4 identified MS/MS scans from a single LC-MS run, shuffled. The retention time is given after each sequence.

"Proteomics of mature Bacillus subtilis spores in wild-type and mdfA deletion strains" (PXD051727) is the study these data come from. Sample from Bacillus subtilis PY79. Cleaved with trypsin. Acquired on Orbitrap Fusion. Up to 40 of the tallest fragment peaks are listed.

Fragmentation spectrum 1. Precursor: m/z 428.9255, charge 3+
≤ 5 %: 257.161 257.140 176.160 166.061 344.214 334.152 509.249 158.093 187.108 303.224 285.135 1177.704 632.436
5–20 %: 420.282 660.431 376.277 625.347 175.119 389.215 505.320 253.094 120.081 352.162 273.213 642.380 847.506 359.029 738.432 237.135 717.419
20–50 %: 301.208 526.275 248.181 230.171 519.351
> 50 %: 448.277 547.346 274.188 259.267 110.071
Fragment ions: 175.119 (y1), 274.188 (y2), 389.215 (y3), 526.275 (y4), 625.347 (y5), 738.432 (y6), 301.208 (b1), 448.277 (b2), 547.346 (b3), 660.431 (b4), 158.093 (y1-NH3), 257.161 (y2-NH3), 509.249 (y4-NH3), 273.213 (a1), 420.282 (a2), 519.351 (a3), 632.436 (a4), 237.135 (internal VH), 253.094 (internal HD), 352.162 (internal VHD), 110.071 (imm H), 120.081 (imm F), 230.171 (cleaved tag)
Likeliest peptide: (+229.16)-AFVIVHDVR
How sure: firm
Eluted at 50.2 min

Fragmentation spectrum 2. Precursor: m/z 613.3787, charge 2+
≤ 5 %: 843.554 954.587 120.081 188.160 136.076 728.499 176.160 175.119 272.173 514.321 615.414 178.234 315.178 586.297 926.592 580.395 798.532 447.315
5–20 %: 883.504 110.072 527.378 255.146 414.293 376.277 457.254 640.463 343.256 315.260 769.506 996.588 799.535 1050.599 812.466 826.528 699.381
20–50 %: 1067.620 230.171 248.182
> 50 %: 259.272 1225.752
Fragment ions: 175.119 (y1), 272.173 (y2), 457.254 (y4), 586.297 (y5), 699.381 (y6), 812.466 (y7), 883.504 (y8), 343.256 (b1), 414.293 (b2), 527.378 (b3), 640.463 (b4), 769.506 (b5), 826.528 (b6), 954.587 (b7), 255.146 (y2-NH3), 315.260 (a1), 798.532 (a6), 926.592 (a7), 1225.752 (p), 230.171 (cleaved tag)
Likeliest peptide: (+229.16)-LALLEGQPR
How sure: firm
Eluted at 61.5 min

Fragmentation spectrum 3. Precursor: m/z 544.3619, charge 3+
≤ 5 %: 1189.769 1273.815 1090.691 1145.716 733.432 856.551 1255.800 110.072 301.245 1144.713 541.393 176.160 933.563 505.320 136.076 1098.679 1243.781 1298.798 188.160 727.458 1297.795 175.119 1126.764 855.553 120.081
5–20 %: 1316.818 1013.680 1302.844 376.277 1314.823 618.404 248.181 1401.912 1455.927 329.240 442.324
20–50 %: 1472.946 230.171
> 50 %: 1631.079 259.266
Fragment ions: 376.277 (y1), 505.320 (y2), 618.404 (y3), 733.432 (y4), 1090.691 (y5), 1189.769 (y6), 1302.844 (y7), 329.240 (b1), 442.324 (b2), 541.393 (b3), 1013.680 (b5), 1126.764 (b6), 1255.800 (b7), 301.245 (a1), 1631.079 (p), 230.171 (cleaved tag)
Likeliest peptide: (+229.16)-VLVK(+229.16)DLEK(+229.16)
How sure: firm
Eluted at 58.5 min

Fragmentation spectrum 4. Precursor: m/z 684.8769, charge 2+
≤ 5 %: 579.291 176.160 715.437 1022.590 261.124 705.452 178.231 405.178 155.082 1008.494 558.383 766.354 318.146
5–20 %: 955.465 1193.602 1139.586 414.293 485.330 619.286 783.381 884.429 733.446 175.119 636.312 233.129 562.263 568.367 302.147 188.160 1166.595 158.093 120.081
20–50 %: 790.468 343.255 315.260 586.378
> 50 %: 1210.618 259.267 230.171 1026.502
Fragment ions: 175.119 (y1), 579.291 (y5), 636.312 (y6), 783.381 (y7), 884.429 (y8), 955.465 (y9), 1026.502 (y10), 343.255 (b1), 414.293 (b2), 485.330 (b3), 586.378 (b4), 733.446 (b5), 790.468 (b6), 158.093 (y1-NH3), 302.147 (y3-NH3), 562.263 (y5-NH3), 619.286 (y6-NH3), 766.354 (y7-NH3), 1008.494 (y10-H2O), 568.367 (b4-H2O), 715.437 (b5-H2O), 315.260 (a1), 558.383 (a4), 705.452 (a5), 155.082 (internal GP), 233.129 (internal PY-CO), 261.124 (internal PY), 318.146 (internal GPY), 405.178 (internal GPYS), 120.081 (imm F), 230.171 (cleaved tag)
Likeliest peptide: (+229.16)-IAATFGPYSGR
How sure: firm
Eluted at 56.1 min